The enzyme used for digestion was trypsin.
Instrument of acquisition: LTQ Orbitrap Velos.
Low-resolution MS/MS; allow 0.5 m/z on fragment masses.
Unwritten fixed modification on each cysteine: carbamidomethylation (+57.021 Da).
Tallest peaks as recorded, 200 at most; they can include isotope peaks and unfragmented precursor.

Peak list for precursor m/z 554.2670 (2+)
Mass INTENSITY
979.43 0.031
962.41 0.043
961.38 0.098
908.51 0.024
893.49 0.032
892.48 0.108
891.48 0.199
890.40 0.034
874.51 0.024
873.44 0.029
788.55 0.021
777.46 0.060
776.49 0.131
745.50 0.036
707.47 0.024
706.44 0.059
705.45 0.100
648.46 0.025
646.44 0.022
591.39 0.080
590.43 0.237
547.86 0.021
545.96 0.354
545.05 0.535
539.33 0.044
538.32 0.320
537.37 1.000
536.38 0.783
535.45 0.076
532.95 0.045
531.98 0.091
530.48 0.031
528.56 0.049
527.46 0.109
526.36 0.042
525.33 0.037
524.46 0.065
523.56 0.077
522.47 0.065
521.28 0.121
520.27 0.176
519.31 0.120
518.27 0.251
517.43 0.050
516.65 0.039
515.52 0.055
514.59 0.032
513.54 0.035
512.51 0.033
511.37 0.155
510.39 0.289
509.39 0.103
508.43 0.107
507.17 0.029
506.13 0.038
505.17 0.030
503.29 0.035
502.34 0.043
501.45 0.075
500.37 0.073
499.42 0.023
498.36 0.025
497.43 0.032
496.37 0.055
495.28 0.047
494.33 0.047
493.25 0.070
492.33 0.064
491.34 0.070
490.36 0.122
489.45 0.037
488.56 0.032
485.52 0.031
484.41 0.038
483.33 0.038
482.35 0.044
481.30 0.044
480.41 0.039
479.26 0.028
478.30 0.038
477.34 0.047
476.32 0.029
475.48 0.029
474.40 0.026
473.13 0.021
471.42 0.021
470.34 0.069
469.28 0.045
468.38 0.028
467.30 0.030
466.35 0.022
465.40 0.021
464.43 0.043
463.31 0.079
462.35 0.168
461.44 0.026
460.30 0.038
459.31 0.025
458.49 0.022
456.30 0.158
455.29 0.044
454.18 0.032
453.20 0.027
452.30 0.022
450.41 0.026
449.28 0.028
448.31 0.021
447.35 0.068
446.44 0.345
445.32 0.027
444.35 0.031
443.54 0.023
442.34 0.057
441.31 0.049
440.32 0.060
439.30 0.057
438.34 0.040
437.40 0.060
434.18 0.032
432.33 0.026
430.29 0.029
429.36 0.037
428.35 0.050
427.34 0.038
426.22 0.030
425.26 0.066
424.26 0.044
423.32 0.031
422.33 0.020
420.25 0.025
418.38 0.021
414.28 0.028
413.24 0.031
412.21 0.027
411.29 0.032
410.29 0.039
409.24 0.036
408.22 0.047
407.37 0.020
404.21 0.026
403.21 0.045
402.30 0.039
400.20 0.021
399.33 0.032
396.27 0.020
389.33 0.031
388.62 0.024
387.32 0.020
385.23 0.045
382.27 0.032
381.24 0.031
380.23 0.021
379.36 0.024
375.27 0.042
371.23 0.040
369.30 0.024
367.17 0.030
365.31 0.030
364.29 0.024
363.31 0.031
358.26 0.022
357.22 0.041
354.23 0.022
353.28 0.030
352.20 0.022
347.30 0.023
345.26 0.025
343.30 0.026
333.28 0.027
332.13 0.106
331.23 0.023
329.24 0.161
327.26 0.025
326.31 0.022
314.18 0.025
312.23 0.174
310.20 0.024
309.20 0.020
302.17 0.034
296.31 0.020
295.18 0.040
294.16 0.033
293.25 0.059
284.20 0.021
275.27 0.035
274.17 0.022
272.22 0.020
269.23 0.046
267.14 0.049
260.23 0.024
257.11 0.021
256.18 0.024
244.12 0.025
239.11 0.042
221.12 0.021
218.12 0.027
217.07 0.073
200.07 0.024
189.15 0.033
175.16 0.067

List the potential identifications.
SEDADKPFAK (0.99)

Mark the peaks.
545.05 = prec-H2O(2+) | 446.44 = y8(2+) | 518.27 = b5 | 590.43 = y5 | 891.48 = y8 | 462.35 = y4 | 776.49 = y7 | 892.48 = y8+i | 332.13 = b3 | 705.45 = y6 | 961.38 = b9 | 591.39 = y5+i | 777.46 = y7+i | 706.44 = y6+i | 385.23 = b4-H2O | 403.21 = b4 | 962.41 = b9+i | 890.40 = b8 | 189.15 = a2 | 365.31 = y3 | 314.18 = b3-H2O